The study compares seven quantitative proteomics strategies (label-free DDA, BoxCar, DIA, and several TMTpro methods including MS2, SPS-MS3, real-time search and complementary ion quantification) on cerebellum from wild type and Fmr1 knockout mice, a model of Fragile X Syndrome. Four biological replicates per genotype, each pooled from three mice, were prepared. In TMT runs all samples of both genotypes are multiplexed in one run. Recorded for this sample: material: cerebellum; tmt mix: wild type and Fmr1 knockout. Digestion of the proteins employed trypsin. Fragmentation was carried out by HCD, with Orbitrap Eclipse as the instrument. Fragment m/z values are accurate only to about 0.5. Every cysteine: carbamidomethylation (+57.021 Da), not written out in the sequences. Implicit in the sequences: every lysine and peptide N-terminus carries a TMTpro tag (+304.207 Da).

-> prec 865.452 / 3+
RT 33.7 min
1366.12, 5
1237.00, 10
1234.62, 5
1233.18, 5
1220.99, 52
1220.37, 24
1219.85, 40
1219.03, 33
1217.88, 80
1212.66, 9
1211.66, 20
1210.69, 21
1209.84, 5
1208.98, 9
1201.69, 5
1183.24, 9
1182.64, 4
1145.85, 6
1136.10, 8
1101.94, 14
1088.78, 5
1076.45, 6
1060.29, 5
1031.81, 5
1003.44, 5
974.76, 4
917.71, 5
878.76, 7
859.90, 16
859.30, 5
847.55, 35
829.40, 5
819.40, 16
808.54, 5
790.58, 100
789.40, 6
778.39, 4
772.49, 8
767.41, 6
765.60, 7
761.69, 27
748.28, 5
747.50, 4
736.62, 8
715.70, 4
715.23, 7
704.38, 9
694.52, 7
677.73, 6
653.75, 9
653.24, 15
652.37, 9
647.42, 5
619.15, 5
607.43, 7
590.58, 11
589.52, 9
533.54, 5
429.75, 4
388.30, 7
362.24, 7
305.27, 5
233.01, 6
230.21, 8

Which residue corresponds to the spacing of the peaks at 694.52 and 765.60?
With a residue mass of 71.04, alanine (A) matches the gap of 71.08.

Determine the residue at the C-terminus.
Arginine (R)

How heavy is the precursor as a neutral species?
Taking the proton mass 1.00728 off the m/z and then multiplying by 3 gives 2593.334 Da.

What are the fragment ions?
1219.85 [y8-NH3]; 761.69 [b8]; 1210.69 [b21^2]; 859.90 [precursor-H2O^3]; 1101.94 [b12]; 590.58 [b5]; 1237.00 [y8]; 704.38 [b7]; 589.52 [y2-H2O]; 1136.10 [y7]; 878.76 [y5]; 765.60 [y4]; 694.52 [y3]; 677.73 [y3-NH3]; 1060.29 [y19^2]; 533.54 [b4]; 859.30 [b17^2]; 1088.78 [y20^2]; 1031.81 [y18^2]; 917.71 [y14^2]; 619.15 [y8^2]; 647.42 [b6]; 1003.44 [y17^2]; 1366.12 [y9]; 974.76 [y16^2]

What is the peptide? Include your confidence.
GGGGGGGGPGGEQETQELASKR (near certain)

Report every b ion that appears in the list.
b4, b5, b6, b7, b8, b12, b17 and b21.

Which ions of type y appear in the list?
y3, y4, y5, y7, y8, y9, y14, y16, y17, y18, y19 and y20.

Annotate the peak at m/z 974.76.
m/z: 974.76 | Ion: y16^2 | Description: the last 16 residues (GGPGGEQETQELASKR), charge 2+